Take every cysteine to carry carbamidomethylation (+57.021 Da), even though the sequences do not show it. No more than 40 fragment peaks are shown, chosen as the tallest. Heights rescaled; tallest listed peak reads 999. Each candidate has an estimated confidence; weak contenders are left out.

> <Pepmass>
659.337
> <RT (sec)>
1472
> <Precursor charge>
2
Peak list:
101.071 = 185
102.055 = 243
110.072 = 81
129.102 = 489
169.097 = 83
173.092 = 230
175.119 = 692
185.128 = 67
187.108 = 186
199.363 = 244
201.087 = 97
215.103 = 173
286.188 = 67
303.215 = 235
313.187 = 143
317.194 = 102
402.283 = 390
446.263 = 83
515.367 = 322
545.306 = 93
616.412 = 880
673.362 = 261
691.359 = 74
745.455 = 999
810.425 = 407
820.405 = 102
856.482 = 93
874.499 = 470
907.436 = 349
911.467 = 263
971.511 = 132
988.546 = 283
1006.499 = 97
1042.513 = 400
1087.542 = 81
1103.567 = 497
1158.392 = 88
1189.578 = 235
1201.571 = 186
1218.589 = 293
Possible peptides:
  VDDNEETIVKR | 0.99
Calculated mass: 1316.6572 Da; Share of listed intensity explained: 59%; Observed mass: 1316.659 Da; Residues the ladder does not order: none
Fragment annotation:
- y1, 175.119
- y2, 303.215
- y3, 402.283
- y4, 515.367
- y5, 616.412
- y6, 745.455
- y7, 874.499
- y8, 988.546
- y9, 1103.567
- y10, 1218.589
- b2, 215.103
- y2-NH3, 286.188
- y7-H2O, 856.482
- y8-NH3, 971.511
- y10-NH3, 1201.571
- a2, 187.108
- imm(E), 102.055

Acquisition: The sample comes from Schistosoma mansoni. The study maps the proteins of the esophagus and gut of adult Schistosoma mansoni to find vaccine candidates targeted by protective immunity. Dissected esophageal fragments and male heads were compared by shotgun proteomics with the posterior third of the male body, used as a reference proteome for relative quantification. Conditions of this sample: material: esophageal fragment; time: adult, 45 days after mouse infection. Cleavage enzyme: trypsin.